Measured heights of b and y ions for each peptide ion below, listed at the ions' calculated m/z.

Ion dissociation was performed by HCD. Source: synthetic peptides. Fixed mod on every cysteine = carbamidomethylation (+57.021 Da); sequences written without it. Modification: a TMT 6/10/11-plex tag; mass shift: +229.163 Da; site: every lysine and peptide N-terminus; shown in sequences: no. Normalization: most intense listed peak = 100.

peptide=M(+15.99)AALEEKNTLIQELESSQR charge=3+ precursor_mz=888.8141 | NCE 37
1417.728 (14) y12
1303.685 (12) y11
1202.638 (23) y10
1144.618 (51) y18²⁺
1109.100 (23) y17²⁺
1089.553 (39) y9
1073.581 (12) y16²⁺
1017.039 (11) y15²⁺
976.469 (45) y8
973.537 (11) b13²⁺
952.518 (24) y14²⁺
909.016 (10) b12²⁺
887.997 (36) y13²⁺
848.411 (30) y7
844.987 (17) b11²⁺
788.444 (30) b10²⁺
761.406 (7) b5
731.902 (20) b9²⁺
719.368 (58) y6
681.379 (5) b8²⁺
632.364 (7) b4
624.357 (5) b7²⁺
606.284 (21) y5
519.280 (14) b3
477.242 (100) y4
448.243 (11) b2
390.210 (17) y3
377.206 (26) b1
303.178 (13) y2
175.119 (87) y1

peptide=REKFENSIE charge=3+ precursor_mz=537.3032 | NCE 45
675.383 (19) b7²⁺
631.867 (100) b6²⁺
574.845 (52) b5²⁺
515.314 (21) b2
510.324 (14) b4²⁺
436.790 (9) b3²⁺
386.271 (19) b1
261.145 (13) y2
258.161 (7) b2²⁺
193.639 (14) b1²⁺
148.060 (75) y1

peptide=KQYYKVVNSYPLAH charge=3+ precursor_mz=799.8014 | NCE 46
1041.613 (4) b4
899.545 (2) b9²⁺
878.550 (6) b3
856.029 (9) b8²⁺
799.008 (6) b7²⁺
749.473 (8) b6²⁺
715.487 (7) b2
699.939 (16) b5²⁺
587.428 (11) b1
521.310 (4) b4²⁺
439.779 (3) b3²⁺
437.251 (3) y4
358.247 (2) b2²⁺
340.198 (2) y3
294.218 (1) b1²⁺
227.114 (25) y2
156.077 (100) y1

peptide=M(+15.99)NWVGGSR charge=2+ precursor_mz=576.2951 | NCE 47
890.439 (3) b6
776.396 (19) b4
775.385 (30) y7
677.328 (5) b3
661.342 (15) y6
491.249 (11) b2
475.262 (20) y5
377.206 (13) b1
376.194 (32) y4
319.172 (8) y3
262.151 (14) y2
175.119 (100) y1

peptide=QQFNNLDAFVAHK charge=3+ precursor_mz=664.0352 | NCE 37
1477.764 (1) b11
1406.727 (2) b10
1307.658 (10) b9
1243.700 (1) y9
1160.590 (28) b8
1129.657 (2) y8
1089.553 (34) b7
1016.573 (11) y7
974.526 (7) b6
901.546 (8) y6
861.442 (57) b5
830.509 (14) y5
816.938 (1) y12²⁺
747.399 (37) b4
683.440 (33) y4
633.356 (36) b3
584.372 (92) y3
513.335 (81) y2
486.287 (51) b2
451.276 (5) y6²⁺
415.758 (4) y5²⁺
376.276 (100) y1
358.229 (26) b1
342.224 (10) y4²⁺
292.690 (28) y3²⁺
257.171 (56) y2²⁺
120.081 (57) immonium F

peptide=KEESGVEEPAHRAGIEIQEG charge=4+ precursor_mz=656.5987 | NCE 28
1146.123 (2) b17²⁺
1089.581 (3) b16²⁺
807.104 (75) b18³⁺
764.418 (98) b17³⁺
757.909 (5) b10²⁺
726.723 (100) b16³⁺
683.709 (15) b15³⁺
673.864 (23) b8²⁺
646.014 (4) b14³⁺
639.333 (3) y12²⁺
627.007 (2) b13³⁺
609.343 (14) b7²⁺
603.328 (6) b12³⁺
555.289 (2) y10²⁺
551.295 (2) b11³⁺
544.821 (4) b6²⁺
446.225 (1) y4
423.260 (2) b3²⁺
358.739 (1) b2²⁺
333.140 (9) y3
205.082 (9) y2

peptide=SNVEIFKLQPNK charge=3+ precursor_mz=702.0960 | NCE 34
828.514 (10) y5
772.440 (10) b5
759.458 (80) b9²⁺
723.466 (10) y8²⁺
715.430 (20) y4
695.429 (40) b8²⁺
666.924 (10) y7²⁺
659.356 (20) b4
638.887 (50) b7²⁺
593.390 (10) y6²⁺
587.371 (100) y3
431.245 (10) b2
376.276 (20) y1

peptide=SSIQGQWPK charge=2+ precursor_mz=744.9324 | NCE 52
830.457 (3) b6
702.398 (11) b5
659.408 (2) y3
645.377 (18) b4
517.318 (25) b3
473.328 (45) y2
404.234 (100) b2
376.276 (17) y1
317.202 (83) b1